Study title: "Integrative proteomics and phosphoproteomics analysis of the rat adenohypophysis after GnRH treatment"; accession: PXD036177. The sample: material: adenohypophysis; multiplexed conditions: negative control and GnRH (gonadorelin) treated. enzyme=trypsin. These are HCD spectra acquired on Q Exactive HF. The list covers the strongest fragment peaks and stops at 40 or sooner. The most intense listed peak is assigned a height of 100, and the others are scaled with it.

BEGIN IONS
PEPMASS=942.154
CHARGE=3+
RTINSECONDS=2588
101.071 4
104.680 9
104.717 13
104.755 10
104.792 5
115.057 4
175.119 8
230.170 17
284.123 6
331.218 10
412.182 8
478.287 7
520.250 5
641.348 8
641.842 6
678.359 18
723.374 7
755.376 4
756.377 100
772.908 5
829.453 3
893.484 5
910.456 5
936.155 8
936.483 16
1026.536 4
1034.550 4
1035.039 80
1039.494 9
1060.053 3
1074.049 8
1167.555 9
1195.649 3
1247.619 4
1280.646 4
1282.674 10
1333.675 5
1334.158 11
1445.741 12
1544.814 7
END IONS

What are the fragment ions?
| m/z | ion |
|---|---|
| 756.377 | b4 |
| 1035.039 | y16^2+ |
| 678.359 | y6 |
| 230.170 | intact tag |
| 936.483 | p-NH3^3+ |
| 1445.741 | y10 |
| 1282.674 | y9 |
| 331.218 | b1 |
| 1167.555 | b8 |
| 1039.494 | b7 |
| 412.182 | internal-PGEQ |
| 641.348 | b3 |
| 175.119 | y1 |
| 1074.049 | b14^2+ |
| 936.155 | p-H2O^3+ |
| 478.287 | b2 |
| 1544.814 | y11 |
| 723.374 | y10^2+ |
| 641.842 | y9^2+ |
| 284.123 | internal-PGE |
| 893.484 | y13^2+ |
| 772.908 | y11^2+ |
| 910.456 | b6 |
| 1280.646 | b9 |
| 1247.619 | y19^2+ |
| 101.071 | imm Q |
| 829.453 | y12^2+ |
| 1195.649 | y8 |

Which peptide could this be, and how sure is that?
[+229.1629]-TFYDPGEQIVYSC[+57.0215]K[+229.1629]PGYVSR (99%)

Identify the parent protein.
Beta-2-glycoprotein 1 (Apoh, A6HK92), residues 39 to 58.

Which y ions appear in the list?
y1, y6, y8, y9, y10, y11, y12, y13, y16 and y19.

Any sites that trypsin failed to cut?
No, none.

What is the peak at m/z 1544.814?
m/z: 1544.814 | Ion: y11 | Description: the last 11 residues (VYSCKPGYVSR), charge 1+